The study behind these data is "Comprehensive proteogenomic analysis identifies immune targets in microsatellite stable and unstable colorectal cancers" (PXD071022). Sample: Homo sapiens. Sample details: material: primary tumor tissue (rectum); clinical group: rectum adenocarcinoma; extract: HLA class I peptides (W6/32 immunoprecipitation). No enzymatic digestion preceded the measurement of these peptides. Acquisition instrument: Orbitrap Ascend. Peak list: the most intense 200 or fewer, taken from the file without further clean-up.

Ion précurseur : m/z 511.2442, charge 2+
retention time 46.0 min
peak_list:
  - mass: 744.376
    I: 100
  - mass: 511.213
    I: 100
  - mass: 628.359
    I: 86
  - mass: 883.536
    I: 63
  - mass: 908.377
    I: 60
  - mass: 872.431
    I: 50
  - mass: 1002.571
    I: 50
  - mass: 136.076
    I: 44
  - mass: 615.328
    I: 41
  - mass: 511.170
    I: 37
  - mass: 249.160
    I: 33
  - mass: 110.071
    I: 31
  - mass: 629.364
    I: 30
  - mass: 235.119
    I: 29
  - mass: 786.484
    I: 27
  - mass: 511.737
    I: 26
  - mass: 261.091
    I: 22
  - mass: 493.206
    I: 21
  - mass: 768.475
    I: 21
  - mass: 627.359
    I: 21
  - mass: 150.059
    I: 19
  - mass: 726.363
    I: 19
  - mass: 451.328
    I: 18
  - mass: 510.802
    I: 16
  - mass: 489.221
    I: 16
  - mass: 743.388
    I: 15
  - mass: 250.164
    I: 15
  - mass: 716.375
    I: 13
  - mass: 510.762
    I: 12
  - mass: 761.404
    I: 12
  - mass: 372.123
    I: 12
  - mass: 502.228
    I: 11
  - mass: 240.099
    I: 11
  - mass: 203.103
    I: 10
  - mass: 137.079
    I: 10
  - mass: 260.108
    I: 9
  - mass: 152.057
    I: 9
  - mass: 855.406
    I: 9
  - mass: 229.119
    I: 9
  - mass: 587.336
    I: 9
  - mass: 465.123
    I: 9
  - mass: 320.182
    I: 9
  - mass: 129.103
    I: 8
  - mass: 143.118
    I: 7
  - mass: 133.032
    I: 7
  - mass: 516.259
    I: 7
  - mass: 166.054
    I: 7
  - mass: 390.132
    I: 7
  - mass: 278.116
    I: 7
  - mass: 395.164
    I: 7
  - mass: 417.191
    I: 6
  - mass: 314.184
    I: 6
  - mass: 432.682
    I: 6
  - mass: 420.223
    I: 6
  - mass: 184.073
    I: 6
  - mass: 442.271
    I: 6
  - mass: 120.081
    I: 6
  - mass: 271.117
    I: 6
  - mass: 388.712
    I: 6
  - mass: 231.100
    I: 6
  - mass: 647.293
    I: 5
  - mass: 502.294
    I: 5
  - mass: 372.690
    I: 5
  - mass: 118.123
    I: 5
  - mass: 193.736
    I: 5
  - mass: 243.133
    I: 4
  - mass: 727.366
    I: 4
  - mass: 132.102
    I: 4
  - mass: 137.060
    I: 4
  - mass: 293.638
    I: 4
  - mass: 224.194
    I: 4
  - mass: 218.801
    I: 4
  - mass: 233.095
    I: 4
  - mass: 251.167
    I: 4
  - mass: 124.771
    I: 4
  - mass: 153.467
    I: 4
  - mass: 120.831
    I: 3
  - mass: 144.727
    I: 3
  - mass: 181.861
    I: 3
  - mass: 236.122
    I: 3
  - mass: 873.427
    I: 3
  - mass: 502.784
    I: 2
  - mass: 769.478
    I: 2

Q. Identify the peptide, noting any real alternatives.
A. MERVVEQM
Reliability: near certain, 99%

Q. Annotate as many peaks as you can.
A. b6 744.376, b7 872.431, b5 615.328, b2 261.091, y1 150.059, b6-H2O 726.363, y6-H2O 743.388, a6 716.375, y6 761.404, y2-H2O 260.108, b7-NH3 855.406, a5 587.336, b4 516.259, y3-NH3 390.132, y2 278.116, b3 417.191, b6++ 372.690, b6-H2O iso1 727.366, a2 233.095, b7 iso1 873.427